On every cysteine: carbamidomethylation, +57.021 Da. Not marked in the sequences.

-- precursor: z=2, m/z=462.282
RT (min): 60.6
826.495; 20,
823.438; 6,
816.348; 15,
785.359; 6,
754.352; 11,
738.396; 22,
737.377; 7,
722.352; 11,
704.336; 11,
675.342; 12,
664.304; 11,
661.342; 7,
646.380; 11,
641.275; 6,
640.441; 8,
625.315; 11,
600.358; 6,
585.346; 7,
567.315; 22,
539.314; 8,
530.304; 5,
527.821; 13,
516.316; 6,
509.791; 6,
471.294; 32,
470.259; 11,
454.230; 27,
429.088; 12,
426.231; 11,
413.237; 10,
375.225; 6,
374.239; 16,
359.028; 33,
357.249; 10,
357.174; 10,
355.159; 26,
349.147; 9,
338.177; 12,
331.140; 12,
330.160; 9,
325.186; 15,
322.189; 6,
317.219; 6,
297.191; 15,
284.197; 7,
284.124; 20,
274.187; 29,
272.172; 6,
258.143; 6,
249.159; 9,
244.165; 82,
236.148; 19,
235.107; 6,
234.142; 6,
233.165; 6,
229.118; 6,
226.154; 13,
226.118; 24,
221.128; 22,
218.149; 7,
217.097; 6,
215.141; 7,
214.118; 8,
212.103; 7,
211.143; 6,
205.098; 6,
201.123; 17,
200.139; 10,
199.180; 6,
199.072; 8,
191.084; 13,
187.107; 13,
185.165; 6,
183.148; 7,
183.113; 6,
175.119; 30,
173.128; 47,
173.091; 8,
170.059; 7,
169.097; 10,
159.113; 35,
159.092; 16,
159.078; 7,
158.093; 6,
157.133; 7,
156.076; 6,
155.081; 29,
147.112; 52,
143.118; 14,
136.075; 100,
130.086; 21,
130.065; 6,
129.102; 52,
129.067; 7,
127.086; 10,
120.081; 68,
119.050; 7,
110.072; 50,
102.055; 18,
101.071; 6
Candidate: PGEAVIIPK [99%]
Modified residues: none | Chemical formula: C43H74N10O12 | Share of listed intensity explained: 30% | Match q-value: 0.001
Annotated peaks:
y1: 147.112
y2: 244.165
y3: 357.249
y6: 640.441
y8: 826.495
b2: 155.081
b3: 284.124
b4: 355.159
b5: 454.230
b6: 567.315
y1-H2O: 129.102
y1-NH3: 130.086
y2-H2O: 226.154
a2: 127.086
a5: 426.231
a6: 539.314
int(AVI): 284.197
int(GEAV): 357.174
int(EAVI): 413.237
imm E: 102.055

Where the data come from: Digestion was done with trypsin. Fragmentation was done with HCD.